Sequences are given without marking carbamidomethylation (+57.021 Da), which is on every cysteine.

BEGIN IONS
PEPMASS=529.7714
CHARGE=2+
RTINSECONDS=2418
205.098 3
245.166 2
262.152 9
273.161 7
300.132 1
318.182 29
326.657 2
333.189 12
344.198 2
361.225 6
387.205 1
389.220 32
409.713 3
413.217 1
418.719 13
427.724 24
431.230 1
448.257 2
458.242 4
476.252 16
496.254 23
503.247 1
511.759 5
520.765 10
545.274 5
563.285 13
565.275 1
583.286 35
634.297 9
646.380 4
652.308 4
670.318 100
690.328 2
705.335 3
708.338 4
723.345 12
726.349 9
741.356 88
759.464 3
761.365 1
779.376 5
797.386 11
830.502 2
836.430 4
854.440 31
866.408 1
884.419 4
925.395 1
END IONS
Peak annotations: 262.152 = y2 +SR | 333.189 = y3 +A | 496.254 = y4 +Y | 583.286 = y5 +S | 670.318 = y6 +S | 741.356 = y7 +A | 854.440 = y8 +L | 427.724 = y8^2+ | 205.098 = b2 +GF | 318.182 = b3 +L | 389.220 = b4 +A | 476.252 = b5 +S | 563.285 = b6 +S | 726.349 = b7 +Y | 797.386 = b8 +A | 884.419 = b9 +S | 565.275 = y5-H2O | 652.308 = y6-H2O | 326.657 = y6-H2O^2+ | 723.345 = y7-H2O | 836.430 = y8-H2O | 418.719 = y8-H2O^2+ | 458.242 = b5-H2O | 545.274 = b6-H2O | 708.338 = b7-H2O | 779.376 = b8-H2O | 866.408 = b9-H2O | 361.225 = a4 | 448.257 = a5 | 520.765 = p-H2O^2+
Potential peptides:
* GFLASSYASR, 0.99
Modified residues: none
Chemical formula: C47H71N13O15
Precursor mass error: +8.5 ppm
Explained intensity: 91%
Precursor neutral mass: 1057.528 Da

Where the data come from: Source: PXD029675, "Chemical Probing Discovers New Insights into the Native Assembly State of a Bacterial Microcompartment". Source organism: Salmonella enterica subsp. enterica serovar Typhimurium str. LT2. Microcompartments cross-linked with DSSO (1 h, room temperature), quenched with DTT, S-Trap trypsin digestion; Orbitrap Fusion Lumos with ETD, MS2 or MS2-MS3 acquisition for cross-link identification. Conditions of this sample: strain: LT2; treatment: DSSO cross-linker. For digestion, trypsin was used. Instrument: Orbitrap Fusion Lumos (fragmentation by CID).